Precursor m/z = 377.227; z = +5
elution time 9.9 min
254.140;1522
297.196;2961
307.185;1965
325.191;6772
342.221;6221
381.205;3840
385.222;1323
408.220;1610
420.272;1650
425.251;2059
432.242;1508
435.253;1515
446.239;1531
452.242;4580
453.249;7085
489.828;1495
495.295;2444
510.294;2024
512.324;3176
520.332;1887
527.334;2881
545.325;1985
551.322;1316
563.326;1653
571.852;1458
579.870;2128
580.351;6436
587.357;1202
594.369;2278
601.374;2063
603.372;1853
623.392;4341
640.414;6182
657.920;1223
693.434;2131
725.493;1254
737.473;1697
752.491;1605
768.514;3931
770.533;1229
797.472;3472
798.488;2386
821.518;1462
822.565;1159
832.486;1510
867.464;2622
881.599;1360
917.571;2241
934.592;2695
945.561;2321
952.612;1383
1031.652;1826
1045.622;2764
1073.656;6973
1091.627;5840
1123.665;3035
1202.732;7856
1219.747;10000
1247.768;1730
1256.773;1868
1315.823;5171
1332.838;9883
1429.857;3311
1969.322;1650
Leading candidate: RPAQPLKNRKIKASFK
ID confidence: very high
Other contenders: none in contention
Calculated monoisotopic mass: 1881.1425 Da
Backbone bonds with an ion: 10 of 15
Protein match: Carbonic anhydrase 2 (Ca2, P27139)
Precursor neutral mass: 1881.099 Da
Stretches of unproven order: R1-A3, N8-R9, S14-K16
Fragment annotation: 1219.747 y10 | 1332.838 y11 | 1202.732 y10-NH3 | 453.249 b4 | 1073.656 y9-H2O | 325.191 b3 | 580.351 y5 | 1091.627 y9 | 1315.823 y11-NH3 | 452.242 y4 | 381.205 y3 | 1429.857 y12 | 512.324 int(LKNR) | 297.196 a3 | 527.334 int(KNRK) | 693.434 y6 | 601.374 y10-H2O++ | 425.251 a4 | 307.185 b3-H2O | 737.473 int(PLKNRK) | 563.326 y5-NH3 | 435.253 b4-H2O | 821.518 y7 | 657.920 y11-H2O++

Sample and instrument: The sample was taken from Rattus norvegicus. Prep note: protease digestion skipped. The mass spectrometer used for acquisition was timsTOF Pro 2.